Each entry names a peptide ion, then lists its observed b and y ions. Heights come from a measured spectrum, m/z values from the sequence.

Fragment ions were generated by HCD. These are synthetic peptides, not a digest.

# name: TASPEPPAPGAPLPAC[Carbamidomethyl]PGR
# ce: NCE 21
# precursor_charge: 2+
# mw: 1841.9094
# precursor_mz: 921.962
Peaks
260.124 = 20 <b3>
329.193 = 100 <y3>
486.219 = 110 <b5>
489.224 = 40 <y4>
583.272 = 20 <b6>
657.314 = 150 <y6>
679.356 = 999 <y14 2+>
751.362 = 260 <b8>
792.404 = 480 <y16 2+>
835.920 = 230 <y17 2+>
867.451 = 130 <y8>
905.436 = 10 <b10>
938.488 = 10 <y9>
976.473 = 80 <b11>
1092.562 = 310 <y11>
1163.599 = 10 <y12>
1186.610 = 70 <b13>
1260.652 = 40 <y13>
1357.704 = 130 <y14>
1514.731 = 30 <b16>

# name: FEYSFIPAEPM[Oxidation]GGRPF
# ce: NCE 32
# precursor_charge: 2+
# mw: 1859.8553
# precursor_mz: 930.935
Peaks
263.139 = 20 <y2>
277.118 = 440 <b2>
419.240 = 20 <y3>
440.182 = 130 <b3>
527.214 = 80 <b4>
533.283 = 50 <y5>
537.755 = 80 <y10 2+>
594.298 = 20 <y11 2+>
674.282 = 50 <b5>
777.371 = 240 <y7>
787.366 = 30 <b6>
906.414 = 30 <y8>
977.451 = 30 <y9>
1074.504 = 999 <y10>
1187.588 = 70 <y11>
1334.656 = 30 <y12>
1421.688 = 30 <y13>

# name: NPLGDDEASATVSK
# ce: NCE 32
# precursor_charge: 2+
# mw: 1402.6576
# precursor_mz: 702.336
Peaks
147.113 = 60 <y1>
212.103 = 250 <b2>
234.145 = 300 <y2>
325.187 = 350 <b3>
333.213 = 110 <y3>
382.208 = 30 <b4>
434.261 = 170 <y4>
497.235 = 20 <b5>
505.298 = 100 <y5>
592.330 = 200 <y6>
596.788 = 30 <y12 2+>
612.262 = 20 <b6>
645.315 = 370 <y13 2+>
663.367 = 210 <y7>
741.305 = 30 <b7>
792.410 = 130 <y8>
812.342 = 20 <b8>
899.374 = 10 <b9>
907.437 = 180 <y9>
1022.464 = 170 <y10>
1079.485 = 999 <y11>
1192.569 = 210 <y12>

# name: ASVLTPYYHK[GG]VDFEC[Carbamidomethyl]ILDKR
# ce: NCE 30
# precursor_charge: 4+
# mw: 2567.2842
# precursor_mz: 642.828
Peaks
159.076 = 110 <b2>
175.119 = 70 <y1>
258.145 = 90 <b3>
303.214 = 410 <y2>
371.229 = 40 <b4>
402.723 = 60 <y6 2+>
418.241 = 40 <y3>
467.245 = 20 <y7 2+>
472.277 = 20 <b5>
531.325 = 110 <y4>
540.779 = 90 <y8 2+>
558.619 = 10 <y12 3+>
598.292 = 40 <y9 2+>
612.974 = 40 <y13 3+>
644.409 = 60 <y5>
667.328 = 80 <y14 3+>
699.679 = 999 <y15 3+>
733.362 = 500 <y16 3+>
768.896 = 70 <y11 2+>
771.056 = 90 <y17 3+>
804.440 = 150 <y6>
837.425 = 140 <y12 2+>
918.957 = 120 <y13 2+>
933.482 = 50 <y7>
1000.488 = 90 <y14 2+>
1049.015 = 410 <y15 2+>
1080.551 = 50 <y8>
1099.539 = 90 <y16 2+>
1156.081 = 20 <y17 2+>
1195.578 = 60 <y9>
1197.594 = 20 <b19 2+>
1294.646 = 40 <y10>

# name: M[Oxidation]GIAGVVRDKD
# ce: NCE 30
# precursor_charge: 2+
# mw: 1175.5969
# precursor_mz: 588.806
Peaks
134.045 = 143 <y1>
205.064 = 300 <b2>
262.140 = 128 <y2>
318.148 = 785 <b3>
377.167 = 29 <y3>
389.185 = 100 <b4>
394.717 = 29 <y7 2+>
430.235 = 43 <y8 2+>
486.777 = 57 <y9 2+>
515.288 = 29 <y10 2+>
522.287 = 86 <b10 2+>
533.268 = 71 <y4>
545.275 = 86 <b6>
632.336 = 171 <y5>
731.405 = 71 <y6>
788.426 = 542 <y7>
800.445 = 43 <b8>
859.463 = 999 <y8>
915.472 = 43 <b9>
972.547 = 71 <y9>
1029.569 = 57 <y10>

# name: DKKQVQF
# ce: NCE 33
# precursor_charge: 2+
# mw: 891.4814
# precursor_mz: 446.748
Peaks
166.086 = 999 <y1>
244.129 = 150 <b2>
294.145 = 150 <y2>
300.179 = 100 <b5 2+>
389.235 = 160 <y6 2+>
500.283 = 390 <b4>
599.351 = 230 <b5>
649.367 = 190 <y5>
727.410 = 100 <b6>

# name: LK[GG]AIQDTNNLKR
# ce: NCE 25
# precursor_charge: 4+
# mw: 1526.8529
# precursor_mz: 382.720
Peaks
175.119 = 200 <y1>
265.674 = 40 <y4 2+>
270.679 = 30 <b4 2+>
303.214 = 120 <y2>
322.696 = 120 <y5 2+>
330.177 = 40 <y8 3+>
356.229 = 120 <b2>
367.872 = 30 <y9 3+>
373.219 = 490 <y6 2+>
416.298 = 80 <y3>
427.266 = 410 <b3>
430.733 = 999 <y7 2+>
472.264 = 70 <y11 3+>
494.762 = 500 <y8 2+>
530.341 = 140 <y4>
540.350 = 210 <b4>
551.304 = 120 <y9 2+>
586.823 = 180 <y10 2+>
644.384 = 150 <y5>
745.432 = 90 <y6>
860.458 = 90 <y7>

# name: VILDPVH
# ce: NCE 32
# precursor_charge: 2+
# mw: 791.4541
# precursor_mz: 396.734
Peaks
156.077 = 999 <y1>
213.160 = 150 <b2>
255.145 = 100 <y2>
352.198 = 629 <y3>
467.225 = 160 <y4>
580.309 = 240 <y5>
693.393 = 50 <y6>